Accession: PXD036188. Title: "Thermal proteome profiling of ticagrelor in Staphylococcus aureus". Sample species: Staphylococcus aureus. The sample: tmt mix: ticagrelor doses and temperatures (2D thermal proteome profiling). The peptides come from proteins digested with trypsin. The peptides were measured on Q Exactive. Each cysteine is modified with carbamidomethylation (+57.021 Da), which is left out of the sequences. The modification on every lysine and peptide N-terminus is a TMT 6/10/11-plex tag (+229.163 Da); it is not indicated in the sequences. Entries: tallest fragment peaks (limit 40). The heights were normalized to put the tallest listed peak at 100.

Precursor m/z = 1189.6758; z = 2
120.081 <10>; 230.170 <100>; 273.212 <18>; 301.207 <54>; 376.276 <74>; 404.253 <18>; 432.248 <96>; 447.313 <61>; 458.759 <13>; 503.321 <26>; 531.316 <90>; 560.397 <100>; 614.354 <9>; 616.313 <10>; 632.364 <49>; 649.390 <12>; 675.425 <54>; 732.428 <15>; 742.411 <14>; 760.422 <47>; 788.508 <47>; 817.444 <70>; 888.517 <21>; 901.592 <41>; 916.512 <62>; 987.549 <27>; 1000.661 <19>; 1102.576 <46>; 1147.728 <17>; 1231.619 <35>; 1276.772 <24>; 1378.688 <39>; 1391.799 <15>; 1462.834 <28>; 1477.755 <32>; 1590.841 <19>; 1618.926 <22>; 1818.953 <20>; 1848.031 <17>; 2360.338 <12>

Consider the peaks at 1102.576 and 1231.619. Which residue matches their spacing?
A gap of 129.043 fits glutamate (E), residue mass 129.043.

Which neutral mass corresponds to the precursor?
2377.337 Da [(m/z − 1.00728) × 2].

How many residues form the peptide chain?
18 residues.

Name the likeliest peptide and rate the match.
AMVTQGVADEFVIIDIAK, 99%

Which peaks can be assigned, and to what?
120.081,Imm-F
230.170,tag ion
273.212,a1+
301.207,b1+
376.276,y1+
404.253,a2+
432.248,b2+
447.313,y2+
503.321,a3+
531.316,b3+
560.397,y3+
614.354,b4-H2O+
632.364,b4+
675.425,y4+
732.428,a5+
742.411,b5-H2O+
760.422,b5+
788.508,y5+
817.444,b6+
888.517,a7+
901.592,y6+
916.512,b7+
987.549,b8+
1000.661,y7+
1102.576,b9+
1147.728,y8+
1231.619,b10+
1276.772,y9+
1378.688,b11+
1391.799,y10+
1462.834,y11+
1477.755,b12+
1590.841,b13+
1618.926,y13+
1818.953,b15+
1848.031,y15+